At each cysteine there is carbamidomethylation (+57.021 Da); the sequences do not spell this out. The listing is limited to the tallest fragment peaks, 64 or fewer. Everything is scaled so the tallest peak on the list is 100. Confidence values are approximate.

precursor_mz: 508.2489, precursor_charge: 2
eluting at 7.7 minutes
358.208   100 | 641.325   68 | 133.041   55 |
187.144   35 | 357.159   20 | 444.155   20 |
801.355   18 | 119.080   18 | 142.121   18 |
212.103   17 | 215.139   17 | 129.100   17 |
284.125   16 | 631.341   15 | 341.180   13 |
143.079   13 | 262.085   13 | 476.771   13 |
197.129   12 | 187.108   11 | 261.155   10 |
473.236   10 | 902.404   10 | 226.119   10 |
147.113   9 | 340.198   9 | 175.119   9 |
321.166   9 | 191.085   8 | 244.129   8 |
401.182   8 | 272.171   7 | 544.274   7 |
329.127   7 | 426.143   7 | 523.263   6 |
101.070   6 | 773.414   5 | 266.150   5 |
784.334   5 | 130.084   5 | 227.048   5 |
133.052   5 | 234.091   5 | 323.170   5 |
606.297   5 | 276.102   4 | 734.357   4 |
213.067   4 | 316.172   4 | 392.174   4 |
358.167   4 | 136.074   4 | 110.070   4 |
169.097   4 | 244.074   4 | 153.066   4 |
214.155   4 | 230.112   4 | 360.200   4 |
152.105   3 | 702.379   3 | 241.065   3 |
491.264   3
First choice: ITCPADPNK - 99%
Mods: only the fixed ones
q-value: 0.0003
Protein: Cilia- and flagella-associated protein 20 (CFAP20, A8IU92)
Residues: 59-67
Neutral mass: 1014.483 Da
Termini: one end was not made by the enzyme
Matched peaks:
130.084	y1-NH3
147.113	y1
169.097	internal-PA
187.144	a2
197.129	b2-H2O
212.103	internal-PN
215.139	b2
234.091	internal-TC-CO
244.074	internal-TC-H2O
244.129	y2-NH3
261.155	y2
262.085	internal-TC
284.125	internal-PAD
321.166	y6^2
329.127	internal-CPA
340.198	y3-H2O
341.180	y3-NH3
357.159	b3-H2O
358.208	y3
392.174	y7-H2O^2
401.182	y7^2
444.155	internal-CPAD
473.236	y4
544.274	y5
641.325	y6
784.334	y7-NH3
801.355	y7
902.404	y8

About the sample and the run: Taxonomy: Chlamydomonas reinhardtii. Recorded for this sample: strain: 21gr (CC-1690, mt+); genotype: wild type; material: cilia. The protease here was trypsin. Fragmentation: HCD; instrument: Q Exactive HF.